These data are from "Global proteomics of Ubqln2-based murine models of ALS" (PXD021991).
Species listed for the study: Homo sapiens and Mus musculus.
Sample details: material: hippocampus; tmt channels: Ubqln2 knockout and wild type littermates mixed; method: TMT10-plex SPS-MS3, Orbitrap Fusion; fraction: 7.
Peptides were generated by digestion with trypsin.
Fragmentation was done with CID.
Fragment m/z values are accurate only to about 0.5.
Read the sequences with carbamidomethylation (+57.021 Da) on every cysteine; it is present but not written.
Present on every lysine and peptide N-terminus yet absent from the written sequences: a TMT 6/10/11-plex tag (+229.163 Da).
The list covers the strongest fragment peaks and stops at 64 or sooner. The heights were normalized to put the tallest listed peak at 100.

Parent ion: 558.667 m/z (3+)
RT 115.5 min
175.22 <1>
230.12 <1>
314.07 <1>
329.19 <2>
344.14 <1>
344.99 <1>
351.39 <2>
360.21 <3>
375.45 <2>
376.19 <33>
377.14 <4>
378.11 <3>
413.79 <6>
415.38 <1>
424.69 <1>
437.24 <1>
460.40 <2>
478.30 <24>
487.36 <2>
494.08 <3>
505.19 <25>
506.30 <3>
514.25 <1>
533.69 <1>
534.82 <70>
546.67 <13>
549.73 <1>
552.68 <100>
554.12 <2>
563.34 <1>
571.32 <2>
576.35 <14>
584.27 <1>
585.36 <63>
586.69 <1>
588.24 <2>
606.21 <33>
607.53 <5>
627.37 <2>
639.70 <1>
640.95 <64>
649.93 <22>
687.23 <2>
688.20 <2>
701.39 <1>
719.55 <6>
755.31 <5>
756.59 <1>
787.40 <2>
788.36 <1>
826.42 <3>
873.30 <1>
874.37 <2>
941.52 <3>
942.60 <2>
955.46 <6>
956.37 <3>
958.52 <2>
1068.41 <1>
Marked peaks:
* 360.21 = y(4) 2+
* 376.19 = y(1)
* 377.14 = y(1) 13C
* 413.79 = b(6) 2+
* 478.30 = b(7) 2+
* 487.36 = y(2)-H2O
* 505.19 = y(2)
* 506.30 = y(2) 13C
* 534.82 = b(8) 2+
* 552.68 = precursor-H2O 3+
* 576.35 = b(9)-H2O 2+
* 585.36 = b(9) 2+
* 588.24 = y(3)-H2O
* 606.21 = y(3)
* 640.95 = b(10)-H2O 2+
* 649.93 = b(10) 2+
* 719.55 = y(4)
* 755.31 = b(5)
* 826.42 = b(6)
* 955.46 = b(7)
* 956.37 = b(7) 13C
Peptide candidates:
1) VNALQAELTEK | 99%
Explained intensity: 87%